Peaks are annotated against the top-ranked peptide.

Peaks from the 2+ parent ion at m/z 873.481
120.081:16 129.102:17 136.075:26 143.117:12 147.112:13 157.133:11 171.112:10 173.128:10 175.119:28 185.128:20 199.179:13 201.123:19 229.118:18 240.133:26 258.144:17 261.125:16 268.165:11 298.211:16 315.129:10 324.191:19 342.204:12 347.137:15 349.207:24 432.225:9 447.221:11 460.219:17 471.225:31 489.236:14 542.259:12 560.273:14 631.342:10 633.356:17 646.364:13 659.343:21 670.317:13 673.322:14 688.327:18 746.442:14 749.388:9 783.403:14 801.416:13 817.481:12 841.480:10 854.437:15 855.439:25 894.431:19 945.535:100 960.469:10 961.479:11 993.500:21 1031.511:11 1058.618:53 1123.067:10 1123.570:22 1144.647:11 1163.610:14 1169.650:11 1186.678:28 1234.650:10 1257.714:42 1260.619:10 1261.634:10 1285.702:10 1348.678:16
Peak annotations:
147.112  y1 +K
349.207  y3 +TT
633.356  y6 +NAV
746.442  y7 +I
817.481  y8 +A
945.535  y10 +AG
1058.618  y11 +I
1186.678  y12 +Q
1257.714  y13 +A
229.118  b2 +EV
342.204  b3 +L
489.236  b4 +M[Oxidation]
560.273  b5 +A
688.327  b6 +Q
801.416  b7 +I
129.102  y1-H2O
1169.650  y12-NH3
324.191  b3-H2O
471.225  b4-H2O
542.259  b5-H2O
670.317  b6-H2O
783.403  b7-H2O
854.437  b8-H2O
201.123  a2
841.480  parent-CH4SO^2+
143.117  internal-AV-CO
157.133  internal-IA-CO
171.112  internal-AV
185.128  internal-IA
261.125  internal-LM[Oxidation]
347.137  internal-M[Oxidation]AQ
460.219  internal-LM[Oxidation]AQ
Leading candidate: EVLM[Oxidation]AQIAGAINAVTTK, good
Modified residues: oxidation on M4
Explained intensity: 58%
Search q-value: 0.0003
Measured neutral mass: 1744.947 Da

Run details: The protein sample was treated with trypsin for digestion. Instrument used: Q Exactive. Fragmentation used: HCD.